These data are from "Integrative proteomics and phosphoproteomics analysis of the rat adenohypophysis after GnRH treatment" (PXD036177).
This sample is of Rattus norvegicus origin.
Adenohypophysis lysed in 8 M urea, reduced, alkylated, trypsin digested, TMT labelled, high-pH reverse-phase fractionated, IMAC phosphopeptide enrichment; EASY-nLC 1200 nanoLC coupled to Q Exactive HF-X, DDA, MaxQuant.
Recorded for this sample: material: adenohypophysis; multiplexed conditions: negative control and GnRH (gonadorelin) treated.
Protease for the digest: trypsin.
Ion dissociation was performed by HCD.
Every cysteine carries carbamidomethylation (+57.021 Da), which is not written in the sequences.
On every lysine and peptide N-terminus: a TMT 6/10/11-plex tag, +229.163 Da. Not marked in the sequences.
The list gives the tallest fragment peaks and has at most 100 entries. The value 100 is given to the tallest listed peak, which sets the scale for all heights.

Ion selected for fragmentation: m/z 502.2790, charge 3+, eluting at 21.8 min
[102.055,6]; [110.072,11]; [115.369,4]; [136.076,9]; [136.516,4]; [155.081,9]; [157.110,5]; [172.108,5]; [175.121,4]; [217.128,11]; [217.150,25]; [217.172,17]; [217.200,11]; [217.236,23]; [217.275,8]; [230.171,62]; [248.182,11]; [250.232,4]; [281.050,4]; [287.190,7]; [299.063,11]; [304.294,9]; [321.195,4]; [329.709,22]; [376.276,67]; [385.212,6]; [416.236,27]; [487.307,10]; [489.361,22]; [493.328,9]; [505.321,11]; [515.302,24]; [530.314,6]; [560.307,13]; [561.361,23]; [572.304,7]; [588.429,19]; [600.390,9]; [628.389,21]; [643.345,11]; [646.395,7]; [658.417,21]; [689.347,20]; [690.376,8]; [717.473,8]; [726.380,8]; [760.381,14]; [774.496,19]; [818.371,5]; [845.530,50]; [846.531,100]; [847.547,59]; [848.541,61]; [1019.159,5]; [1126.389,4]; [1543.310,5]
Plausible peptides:
#1 CGIEASPGQK, 0.99
Elemental formula: C58[13C]8H111N15[15N]2O20S
Mass error: +2.0 ppm
Intensity explained: 27%
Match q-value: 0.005
Source protein: Rab effector Noc2 (Rph3al, O54880)
Protein positions: 123-132
Precursor neutral mass: 1503.815 Da
Residues the ladder does not order: C1-I3, G8-Q9
Fragment annotation: 376.276 -> y1+ | 230.171 -> tag ion | 561.361 -> y3+ | 329.709 -> y4++ | 658.417 -> y4+ | 689.347 -> b4+ | 760.381 -> b5+ | 560.307 -> b3+ | 487.307 -> y2-NH3+ | 102.055 -> imm. E | 321.195 -> y4-NH3++